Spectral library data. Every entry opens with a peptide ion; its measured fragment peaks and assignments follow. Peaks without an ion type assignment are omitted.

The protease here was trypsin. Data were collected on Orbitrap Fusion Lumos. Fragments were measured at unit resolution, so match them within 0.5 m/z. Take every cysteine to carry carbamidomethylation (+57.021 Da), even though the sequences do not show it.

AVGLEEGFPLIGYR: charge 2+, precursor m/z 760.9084
171.07 | 8.2 = b2
228.16 | 16.9 = b3
313.34 | 13.8 = a4
395.29 | 18.2 = y3
508.44 | 12.9 = y4
647.39 | 9.9 = y11^2
718.44 | 82.2 = y6
865.58 | 23.0 = y7
922.54 | 74.1 = y8
1051.58 | 84.0 = y9
1162.61 | 10.9 = y10-H2O
1180.66 | 100.0 = y10
1350.81 | 44.1 = y12
Confidence in the match: 0.99